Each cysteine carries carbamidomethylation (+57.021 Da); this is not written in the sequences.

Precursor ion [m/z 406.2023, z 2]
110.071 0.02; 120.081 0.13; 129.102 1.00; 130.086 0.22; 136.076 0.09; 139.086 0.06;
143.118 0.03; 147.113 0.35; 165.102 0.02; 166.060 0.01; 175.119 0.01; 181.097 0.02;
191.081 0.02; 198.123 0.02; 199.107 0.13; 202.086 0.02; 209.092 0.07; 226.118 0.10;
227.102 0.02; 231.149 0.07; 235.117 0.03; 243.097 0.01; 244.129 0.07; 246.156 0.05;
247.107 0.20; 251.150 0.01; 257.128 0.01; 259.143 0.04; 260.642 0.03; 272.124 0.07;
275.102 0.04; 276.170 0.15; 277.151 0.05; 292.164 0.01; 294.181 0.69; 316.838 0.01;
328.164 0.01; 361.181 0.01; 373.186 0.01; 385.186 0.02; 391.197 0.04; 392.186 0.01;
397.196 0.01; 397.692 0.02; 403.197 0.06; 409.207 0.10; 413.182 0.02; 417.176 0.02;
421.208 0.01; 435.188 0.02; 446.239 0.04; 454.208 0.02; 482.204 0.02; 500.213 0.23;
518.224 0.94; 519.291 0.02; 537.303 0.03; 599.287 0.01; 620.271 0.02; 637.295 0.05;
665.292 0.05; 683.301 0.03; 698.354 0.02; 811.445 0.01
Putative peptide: (pyro)-QYKDFK - probable
Calculated monoisotopic mass: 810.3912 Da | Mass error: -1.4 ppm | Share of listed intensity explained: 80% | Source protein: Protein arginine N-methyltransferase 8 (PRMT8, Q9NR22) | Location: 230-235 | Neutral mass: 810.390 Da
Labelled peaks: {"F immonium": 120.081, "y1-H2O": 129.102, "y1-NH3": 130.086, "Y immonium": 136.076, "y1": 147.113, "internal KD": 244.129, "a2": 247.107, "y4-NH3++": 260.642, "b2": 275.102, "y2-H2O": 276.170, "y2-NH3": 277.151, "internal YK": 292.164, "y2": 294.181, "b3-H2O": 385.186, "y3-H2O": 391.197, "parent-H2O++": 397.196, "parent-NH3++": 397.692, "b3": 403.197, "y3": 409.207, "b4-H2O": 500.213, "b4": 518.224, "y4-H2O": 519.291, "y4": 537.303, "a5": 637.295, "b5": 665.292}

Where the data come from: Sample species: Homo sapiens. Digestion was done with trypsin. Acquired with HCD fragmentation.